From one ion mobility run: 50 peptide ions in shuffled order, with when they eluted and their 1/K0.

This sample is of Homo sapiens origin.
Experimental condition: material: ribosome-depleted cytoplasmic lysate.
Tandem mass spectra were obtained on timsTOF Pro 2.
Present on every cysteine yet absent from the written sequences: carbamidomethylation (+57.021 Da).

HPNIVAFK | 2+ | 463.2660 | 33.8 min | 0.796
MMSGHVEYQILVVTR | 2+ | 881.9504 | 70.0 min | 1.109
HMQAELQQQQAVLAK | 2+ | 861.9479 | 38.9 min | 1.095
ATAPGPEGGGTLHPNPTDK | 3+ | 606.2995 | 28.5 min | 0.850
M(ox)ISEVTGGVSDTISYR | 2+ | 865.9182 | 58.3 min | 1.056
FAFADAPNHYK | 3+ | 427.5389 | 44.2 min | 0.750
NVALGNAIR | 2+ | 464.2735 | 39.4 min | 0.809
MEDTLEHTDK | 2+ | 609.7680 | 15.5 min | 0.910
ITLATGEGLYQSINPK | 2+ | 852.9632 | 75.1 min | 1.099
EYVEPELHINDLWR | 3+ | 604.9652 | 84.2 min | 0.806
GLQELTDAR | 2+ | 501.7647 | 38.5 min | 0.815
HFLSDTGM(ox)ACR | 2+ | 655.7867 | 22.9 min | 0.932
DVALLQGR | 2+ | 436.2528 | 47.7 min | 0.777
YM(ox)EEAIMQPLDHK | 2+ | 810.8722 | 50.4 min | 1.081
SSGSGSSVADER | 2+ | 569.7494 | 9.6 min | 0.855
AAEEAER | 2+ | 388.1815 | 6.5 min | 0.727
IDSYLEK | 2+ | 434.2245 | 28.6 min | 0.773
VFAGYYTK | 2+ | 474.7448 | 37.2 min | 0.802
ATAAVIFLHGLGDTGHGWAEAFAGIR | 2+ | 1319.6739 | 103.7 min | 1.422
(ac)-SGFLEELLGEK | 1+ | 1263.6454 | 106.0 min | 1.541
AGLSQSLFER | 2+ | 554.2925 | 58.3 min | 0.849
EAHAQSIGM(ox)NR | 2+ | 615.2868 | 9.5 min | 0.892
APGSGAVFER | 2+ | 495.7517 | 30.0 min | 0.801
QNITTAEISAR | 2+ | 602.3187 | 35.6 min | 0.928
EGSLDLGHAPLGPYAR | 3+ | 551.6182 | 64.6 min | 0.849
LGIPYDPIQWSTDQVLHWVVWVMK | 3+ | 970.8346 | 106.3 min | 1.103
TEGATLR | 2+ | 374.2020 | 12.1 min | 0.723
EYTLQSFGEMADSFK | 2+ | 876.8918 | 91.0 min | 1.082
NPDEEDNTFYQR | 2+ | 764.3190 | 32.4 min | 0.987
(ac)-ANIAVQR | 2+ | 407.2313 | 40.1 min | 0.741
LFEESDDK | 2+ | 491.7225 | 23.5 min | 0.811
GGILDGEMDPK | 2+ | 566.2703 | 52.3 min | 0.909
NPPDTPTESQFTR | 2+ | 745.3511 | 37.6 min | 0.973
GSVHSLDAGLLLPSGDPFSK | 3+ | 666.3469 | 86.9 min | 0.850
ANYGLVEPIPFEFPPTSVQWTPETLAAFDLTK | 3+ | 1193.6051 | 105.4 min | 1.144
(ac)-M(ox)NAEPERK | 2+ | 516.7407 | 9.6 min | 0.821
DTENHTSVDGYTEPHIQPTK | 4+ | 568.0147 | 38.5 min | 0.834
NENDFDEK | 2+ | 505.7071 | 13.1 min | 0.820
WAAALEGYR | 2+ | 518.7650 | 53.4 min | 0.833
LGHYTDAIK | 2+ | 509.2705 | 24.7 min | 0.838
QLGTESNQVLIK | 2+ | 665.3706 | 47.3 min | 0.967
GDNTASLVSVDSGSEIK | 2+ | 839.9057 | 55.0 min | 1.053
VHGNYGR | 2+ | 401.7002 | 8.8 min | 0.751
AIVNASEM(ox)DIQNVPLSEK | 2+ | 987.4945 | 64.5 min | 1.138
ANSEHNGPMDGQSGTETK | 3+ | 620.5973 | 10.4 min | 0.791
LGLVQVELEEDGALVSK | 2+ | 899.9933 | 89.1 min | 1.119
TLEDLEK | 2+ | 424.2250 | 26.2 min | 0.769
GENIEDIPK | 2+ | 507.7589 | 36.7 min | 0.815
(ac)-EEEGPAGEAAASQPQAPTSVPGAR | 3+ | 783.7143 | 51.9 min | 0.964
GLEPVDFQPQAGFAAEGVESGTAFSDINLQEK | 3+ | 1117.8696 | 103.7 min | 1.232